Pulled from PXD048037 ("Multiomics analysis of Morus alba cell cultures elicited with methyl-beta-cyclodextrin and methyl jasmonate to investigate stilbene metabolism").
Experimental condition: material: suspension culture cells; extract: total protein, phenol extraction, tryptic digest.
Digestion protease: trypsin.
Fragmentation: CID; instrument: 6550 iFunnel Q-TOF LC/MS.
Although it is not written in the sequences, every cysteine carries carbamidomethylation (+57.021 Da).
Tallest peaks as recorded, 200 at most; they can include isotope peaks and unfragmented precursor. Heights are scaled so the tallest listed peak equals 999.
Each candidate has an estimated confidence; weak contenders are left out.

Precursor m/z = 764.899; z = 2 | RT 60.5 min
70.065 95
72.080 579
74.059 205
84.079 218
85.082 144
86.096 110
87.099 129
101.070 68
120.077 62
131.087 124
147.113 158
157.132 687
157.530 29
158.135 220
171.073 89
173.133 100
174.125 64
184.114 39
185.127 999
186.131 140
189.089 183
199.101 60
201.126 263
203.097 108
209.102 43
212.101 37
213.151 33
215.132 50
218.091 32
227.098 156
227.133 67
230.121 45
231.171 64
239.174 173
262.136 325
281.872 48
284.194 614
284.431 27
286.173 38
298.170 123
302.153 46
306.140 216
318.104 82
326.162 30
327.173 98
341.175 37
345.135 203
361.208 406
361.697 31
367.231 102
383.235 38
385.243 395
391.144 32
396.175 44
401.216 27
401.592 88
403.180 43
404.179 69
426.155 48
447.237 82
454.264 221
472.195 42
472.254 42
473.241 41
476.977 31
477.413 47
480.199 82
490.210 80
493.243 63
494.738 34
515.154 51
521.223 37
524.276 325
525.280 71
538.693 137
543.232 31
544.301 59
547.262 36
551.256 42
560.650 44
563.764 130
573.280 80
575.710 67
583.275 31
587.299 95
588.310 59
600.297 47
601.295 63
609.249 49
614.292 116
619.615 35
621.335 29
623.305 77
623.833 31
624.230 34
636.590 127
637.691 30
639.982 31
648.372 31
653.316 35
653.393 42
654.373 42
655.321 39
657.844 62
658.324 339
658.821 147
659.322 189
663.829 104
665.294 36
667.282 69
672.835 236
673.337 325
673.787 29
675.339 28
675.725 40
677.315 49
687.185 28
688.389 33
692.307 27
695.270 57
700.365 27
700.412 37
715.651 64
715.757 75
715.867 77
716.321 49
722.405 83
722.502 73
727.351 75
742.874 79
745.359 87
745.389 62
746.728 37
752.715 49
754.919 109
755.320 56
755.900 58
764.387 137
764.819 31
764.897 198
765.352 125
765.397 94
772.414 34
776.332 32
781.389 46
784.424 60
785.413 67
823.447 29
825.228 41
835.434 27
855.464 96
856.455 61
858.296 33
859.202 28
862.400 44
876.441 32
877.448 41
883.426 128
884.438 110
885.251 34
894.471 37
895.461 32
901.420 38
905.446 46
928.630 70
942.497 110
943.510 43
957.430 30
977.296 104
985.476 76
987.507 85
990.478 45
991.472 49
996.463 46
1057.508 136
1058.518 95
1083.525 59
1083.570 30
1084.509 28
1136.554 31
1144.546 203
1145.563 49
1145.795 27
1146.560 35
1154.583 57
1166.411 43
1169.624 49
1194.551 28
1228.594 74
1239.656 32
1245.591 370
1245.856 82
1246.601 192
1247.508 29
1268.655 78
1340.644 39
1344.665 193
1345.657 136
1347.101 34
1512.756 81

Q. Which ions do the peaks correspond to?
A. 185.127 -> b2, 157.132 -> a2, 284.194 -> b3, 72.080 -> immonium V, 361.208 -> y3, 385.243 -> b4, 1245.591 -> y11, 524.276 -> y4, 673.337 -> y12²⁺ iso1, 262.136 -> y2, 672.835 -> y12²⁺, 454.264 -> b5-H2O, 158.135 -> a2 iso1, 74.059 -> immonium T, 1144.546 -> y10, 764.897 -> parent²⁺, 1344.665 -> y12, 1246.601 -> y11 iso1, 147.113 -> y1, 186.131 -> b2 iso1, 1345.657 -> y12 iso1, 1057.508 -> y9, 563.764 -> y10-H2O²⁺, 614.292 -> y11-H2O²⁺, 942.497 -> y8, 86.096 -> immonium L/I, 663.829 -> y12-H2O²⁺, 367.231 -> b4-H2O, 855.464 -> y7, 1058.518 -> y9 iso1, 587.299 -> b6, 765.397 -> parent²⁺ iso1, 745.359 -> b8, 987.507 -> b10-H2O, 623.305 -> y11²⁺, 727.351 -> b8-H2O, 1228.594 -> y11-NH3, 525.280 -> y4 iso1, 784.424 -> y6, 755.900 -> parent-H2O²⁺, 403.180 -> VTSD internal, 391.144 -> TSDS internal

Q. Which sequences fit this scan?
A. AIVTSDSAFIYVDK - confident, 99%

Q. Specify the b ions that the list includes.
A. b2, b3, b4, b6 and b8.

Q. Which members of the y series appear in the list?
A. y1, y2, y3, y4, y6, y7, y8, y9, y10, y11 and y12.

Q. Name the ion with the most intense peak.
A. Identity of m/z 185.127: b2 - the first 2 residues (AI), charge 1+.